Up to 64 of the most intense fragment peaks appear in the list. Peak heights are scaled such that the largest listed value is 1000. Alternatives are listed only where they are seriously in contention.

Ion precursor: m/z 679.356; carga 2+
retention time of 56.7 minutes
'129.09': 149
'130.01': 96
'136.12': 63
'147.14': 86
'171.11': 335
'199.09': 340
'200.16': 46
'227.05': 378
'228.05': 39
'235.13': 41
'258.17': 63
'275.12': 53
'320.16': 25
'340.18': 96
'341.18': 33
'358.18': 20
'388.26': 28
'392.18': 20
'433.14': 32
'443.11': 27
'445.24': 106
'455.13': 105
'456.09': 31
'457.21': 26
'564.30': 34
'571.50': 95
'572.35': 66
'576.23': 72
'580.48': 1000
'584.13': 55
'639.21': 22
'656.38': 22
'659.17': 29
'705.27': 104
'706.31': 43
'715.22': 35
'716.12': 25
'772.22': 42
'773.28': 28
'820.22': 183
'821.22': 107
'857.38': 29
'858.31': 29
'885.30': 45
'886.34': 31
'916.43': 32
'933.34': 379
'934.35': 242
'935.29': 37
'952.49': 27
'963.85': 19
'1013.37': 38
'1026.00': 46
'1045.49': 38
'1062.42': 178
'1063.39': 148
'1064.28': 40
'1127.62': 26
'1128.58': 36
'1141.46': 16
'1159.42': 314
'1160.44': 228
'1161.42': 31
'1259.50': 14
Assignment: VVPELDEMGLQK (near certain)
Bond coverage: 10 of 11
Observed mass: 1356.697 Da
Assigned peaks:
ion	m/z
y1-H2O	129.09
y1	147.14
a2	171.11
b2	199.09
y2	275.12
y3	388.26
y4	445.24
y5	576.23
y10 2+	580.48
y6	705.27
y6 iso1	706.31
y7	820.22
y7 iso1	821.22
y8-NH3	916.43
y8	933.34
y8 iso1	934.35
b9-H2O	952.49
y9-NH3	1045.49
y9	1062.42
y9 iso1	1063.39
y10-H2O	1141.46
y10	1159.42
y10 iso1	1160.44

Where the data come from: Origin (species): Xenopus laevis. Experimental condition: material: egg extract; extract: biotinylated H3.3 N-terminal tail peptide pull-down, streptavidin beads. Proteins were digested with trypsin. Fragmentation was carried out by HCD, with Orbitrap Fusion as the instrument. MS2 resolution: low (0.5 m/z tolerance).